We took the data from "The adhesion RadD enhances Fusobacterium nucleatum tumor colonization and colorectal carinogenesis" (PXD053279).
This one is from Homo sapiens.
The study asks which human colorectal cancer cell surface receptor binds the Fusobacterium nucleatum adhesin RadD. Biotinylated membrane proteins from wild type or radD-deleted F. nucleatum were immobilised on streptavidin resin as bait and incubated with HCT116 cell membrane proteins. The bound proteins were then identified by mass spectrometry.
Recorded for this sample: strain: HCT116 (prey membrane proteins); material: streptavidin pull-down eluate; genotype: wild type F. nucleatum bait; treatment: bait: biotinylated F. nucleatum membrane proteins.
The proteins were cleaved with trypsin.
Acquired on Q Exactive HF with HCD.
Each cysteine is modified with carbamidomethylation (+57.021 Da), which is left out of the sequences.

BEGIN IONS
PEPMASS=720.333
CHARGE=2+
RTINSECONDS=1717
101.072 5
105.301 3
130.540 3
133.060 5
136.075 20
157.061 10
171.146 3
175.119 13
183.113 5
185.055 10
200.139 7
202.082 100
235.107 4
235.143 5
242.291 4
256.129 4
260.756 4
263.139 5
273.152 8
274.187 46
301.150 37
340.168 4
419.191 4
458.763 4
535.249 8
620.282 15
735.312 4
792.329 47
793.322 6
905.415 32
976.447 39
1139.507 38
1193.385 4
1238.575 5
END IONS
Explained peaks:
y1 +R	175.119
y2 +V	274.187
y5 +CAD	620.282
y6 +D	735.312
y7 +G	792.329
y8 +I	905.415
y9 +A	976.447
y10 +Y	1139.507
y11 +V	1238.575
b2 +SN	202.082
b3 +V	301.150
b5 +YA	535.249
b2-NH3	185.055
a3	273.152
int(YA)	235.107
int(VY-CO)	235.143
int(VY)	263.139
imm. Y	136.075
ID: SNVYAIGDCADVR, confident
Elemental formula: C59H94N18O22S
Calculated monoisotopic mass: 1438.6511 Da
Share of listed intensity explained: 85%
Bond coverage: 9 of 12
From protein: Ferroptosis suppressor protein 1 (AIFM2, Q9BRQ8)
Organism: Homo sapiens